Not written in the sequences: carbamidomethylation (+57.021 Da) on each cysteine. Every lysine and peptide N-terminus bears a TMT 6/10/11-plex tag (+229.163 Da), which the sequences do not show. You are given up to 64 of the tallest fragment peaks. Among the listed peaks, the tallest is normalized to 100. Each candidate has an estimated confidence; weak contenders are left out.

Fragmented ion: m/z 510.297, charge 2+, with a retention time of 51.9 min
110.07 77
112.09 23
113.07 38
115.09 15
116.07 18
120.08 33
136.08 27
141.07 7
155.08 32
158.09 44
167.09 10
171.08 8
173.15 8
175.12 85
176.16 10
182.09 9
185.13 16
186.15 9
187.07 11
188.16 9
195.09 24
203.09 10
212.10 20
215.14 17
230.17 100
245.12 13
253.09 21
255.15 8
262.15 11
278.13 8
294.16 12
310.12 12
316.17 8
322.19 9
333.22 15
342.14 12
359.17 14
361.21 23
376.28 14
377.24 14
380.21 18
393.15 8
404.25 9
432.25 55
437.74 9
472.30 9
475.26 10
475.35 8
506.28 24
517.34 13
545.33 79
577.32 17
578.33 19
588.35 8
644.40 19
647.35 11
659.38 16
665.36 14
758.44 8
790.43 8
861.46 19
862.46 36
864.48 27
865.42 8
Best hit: MALVNSR
Match confidence: 99%
Formula: C40[13C]4H79N12[15N]O12S; Calculated monoisotopic mass: 1018.5796 Da; Intensity explained: 42%; Order not shown by the fragments: none
Fragment matches: y1 = 175.12, y2 = 262.15, y4 = 475.26, y5 = 588.35, y6 = 659.38, b1 = 361.21, b2 = 432.25, b3 = 545.33, b4 = 644.40, b5 = 758.44, y1-NH3 = 158.09, y2-NH3 = 245.12, y3-NH3 = 359.17, a1 = 333.22, a2 = 404.25, a3 = 517.34, immonium R-NH3 = 112.09, cleaved tag = 230.17

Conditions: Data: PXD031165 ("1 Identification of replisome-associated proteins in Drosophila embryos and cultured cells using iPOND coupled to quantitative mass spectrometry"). Species sampled: Drosophila melanogaster. Conditions of this sample: extract: iPOND streptavidin pull-down of EdU-labelled nascent chromatin; multiplexed conditions: EdU pulse and thymidine chase replicates. The peptides come from proteins digested with trypsin. Fragmented by HCD.